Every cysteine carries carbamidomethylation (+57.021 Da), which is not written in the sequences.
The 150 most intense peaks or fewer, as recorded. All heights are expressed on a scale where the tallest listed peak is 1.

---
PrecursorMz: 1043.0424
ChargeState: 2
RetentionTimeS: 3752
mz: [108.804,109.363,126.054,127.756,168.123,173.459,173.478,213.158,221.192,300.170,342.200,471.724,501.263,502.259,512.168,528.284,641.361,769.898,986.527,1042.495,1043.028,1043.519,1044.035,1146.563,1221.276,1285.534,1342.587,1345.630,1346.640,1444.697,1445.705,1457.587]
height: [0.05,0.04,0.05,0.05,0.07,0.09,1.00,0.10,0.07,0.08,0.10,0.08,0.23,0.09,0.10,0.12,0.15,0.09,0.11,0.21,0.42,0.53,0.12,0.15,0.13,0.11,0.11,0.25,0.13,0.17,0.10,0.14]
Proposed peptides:
  LVEWIVAQCGSGVGKPEAGK | highly likely
PTMs: only the fixed ones
Elemental formula: C92H149N25O28S
Theoretical neutral mass: 2084.0725 Da
Error: -1.1 ppm
Bonds covered: 8 of 19
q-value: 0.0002
Observed mass: 2084.070 Da
Stretches of unproven order: L1-V2, A7-Q8, G10-K15, P16-K20
Explained peaks: 213.158 = b2, 342.200 = b3, 501.263 = y5, 528.284 = b4, 641.361 = b5, 986.527 = y11, 1146.563 = y12, 1345.630 = y14, 1346.640 = y14 M+1, 1444.697 = y15, 1445.705 = y15 M+1

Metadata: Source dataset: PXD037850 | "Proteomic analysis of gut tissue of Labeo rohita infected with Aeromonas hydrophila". Species sampled: Labeo rohita. Recorded for this sample: material: intestine tissue; treatment: vehicle (PBS injection); time: 48 hours post infection. Protease used: trypsin. The spectra come from Orbitrap Fusion, and fragmentation was by HCD.